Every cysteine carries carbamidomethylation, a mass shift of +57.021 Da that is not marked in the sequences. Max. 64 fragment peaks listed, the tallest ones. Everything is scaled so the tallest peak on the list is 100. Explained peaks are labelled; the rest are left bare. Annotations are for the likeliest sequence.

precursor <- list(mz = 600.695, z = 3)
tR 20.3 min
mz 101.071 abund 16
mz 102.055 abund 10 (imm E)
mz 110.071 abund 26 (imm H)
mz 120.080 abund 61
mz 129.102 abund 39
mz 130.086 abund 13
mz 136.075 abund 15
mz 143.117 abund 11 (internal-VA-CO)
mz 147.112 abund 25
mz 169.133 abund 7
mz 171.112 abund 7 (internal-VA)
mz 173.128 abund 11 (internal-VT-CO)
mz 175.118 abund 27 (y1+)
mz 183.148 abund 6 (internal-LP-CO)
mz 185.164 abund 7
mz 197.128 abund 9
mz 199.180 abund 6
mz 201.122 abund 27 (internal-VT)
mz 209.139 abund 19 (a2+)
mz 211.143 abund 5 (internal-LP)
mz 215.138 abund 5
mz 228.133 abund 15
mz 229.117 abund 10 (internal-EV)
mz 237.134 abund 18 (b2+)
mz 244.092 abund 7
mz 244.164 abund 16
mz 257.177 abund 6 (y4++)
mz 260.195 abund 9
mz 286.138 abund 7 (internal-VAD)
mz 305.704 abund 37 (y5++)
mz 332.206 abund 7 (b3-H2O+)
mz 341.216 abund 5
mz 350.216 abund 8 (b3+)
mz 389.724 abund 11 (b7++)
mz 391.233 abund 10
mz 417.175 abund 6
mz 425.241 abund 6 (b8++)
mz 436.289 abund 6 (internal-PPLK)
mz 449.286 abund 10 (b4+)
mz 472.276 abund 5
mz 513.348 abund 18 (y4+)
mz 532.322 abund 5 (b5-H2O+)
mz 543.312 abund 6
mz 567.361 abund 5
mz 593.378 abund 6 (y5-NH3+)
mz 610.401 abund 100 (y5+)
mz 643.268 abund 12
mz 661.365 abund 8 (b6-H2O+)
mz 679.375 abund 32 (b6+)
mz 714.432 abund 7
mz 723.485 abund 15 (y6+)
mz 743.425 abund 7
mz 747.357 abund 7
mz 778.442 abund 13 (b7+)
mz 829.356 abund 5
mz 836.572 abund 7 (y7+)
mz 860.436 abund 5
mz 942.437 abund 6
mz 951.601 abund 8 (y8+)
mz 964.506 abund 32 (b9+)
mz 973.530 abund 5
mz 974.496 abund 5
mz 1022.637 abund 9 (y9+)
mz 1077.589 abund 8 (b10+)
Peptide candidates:
1) HVIVTEVADLLPPLKR - almost certain, 99%
Elemental formula: C83H142N22O22
Monoisotopic mass: 1799.0669 Da
Explained intensity: 61%
Order not shown by the fragments: H1-V2, T5-E6, P13-K15

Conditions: The peptides come from proteins digested with trypsin. MS2 spectra: HCD, acquired on Q Exactive HF.